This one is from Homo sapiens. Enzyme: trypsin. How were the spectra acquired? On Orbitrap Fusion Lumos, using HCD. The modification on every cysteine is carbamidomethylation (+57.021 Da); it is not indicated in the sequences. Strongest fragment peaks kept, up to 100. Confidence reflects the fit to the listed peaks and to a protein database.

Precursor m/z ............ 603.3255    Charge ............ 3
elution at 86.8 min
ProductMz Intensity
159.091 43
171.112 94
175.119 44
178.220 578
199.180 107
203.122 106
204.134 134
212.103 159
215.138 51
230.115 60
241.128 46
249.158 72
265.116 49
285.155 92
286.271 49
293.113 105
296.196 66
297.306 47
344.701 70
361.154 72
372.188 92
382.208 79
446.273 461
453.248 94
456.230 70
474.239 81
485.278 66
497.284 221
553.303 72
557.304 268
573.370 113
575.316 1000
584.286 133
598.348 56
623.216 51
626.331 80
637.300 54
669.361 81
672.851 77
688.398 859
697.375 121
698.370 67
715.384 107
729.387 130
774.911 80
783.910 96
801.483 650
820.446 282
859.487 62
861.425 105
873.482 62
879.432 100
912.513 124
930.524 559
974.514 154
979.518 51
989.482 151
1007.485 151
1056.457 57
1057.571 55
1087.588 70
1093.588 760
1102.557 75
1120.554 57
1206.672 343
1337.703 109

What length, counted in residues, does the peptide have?
Length: 16 residues.

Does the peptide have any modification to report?
Yes, the peptide is modified: a diglycine remnant of ubiquitin on K14.

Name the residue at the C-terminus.
K, lysine.

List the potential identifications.
  AGLGTAMLYELIEK(gg)GK [99%]

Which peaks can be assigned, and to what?
y4+ 575.316, y5+ 688.398, y8+ 1093.588, y6+ 801.483, y7+ 930.524, y3+ 446.273, y9+ 1206.672, y4-H2O+ 557.304, internal-GTA-H2O 212.103, b10+ 1007.485, b10-H2O+ 989.482, y2+ 204.134, b7-H2O+ 584.286, y7-H2O+ 912.513, b8-H2O+ 697.375, y10+ 1337.703, b8+ 715.384, internal-YE 293.113, y13++ 783.910, internal-GL 171.112, b6-H2O+ 453.248, internal-EK(gg) 372.188, y10++ 669.361, y13-H2O++ 774.911, b5-H2O+ 382.208, b11-H2O+ 1102.557, internal-GTAM 361.154, y5++ 344.701, internal-GTA 230.115, internal-YE-CO 265.116

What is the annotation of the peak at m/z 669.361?
The signal at m/z 669.361 corresponds to y10++, namely the last 10 residues (MLYELIEKGK), charge 2+.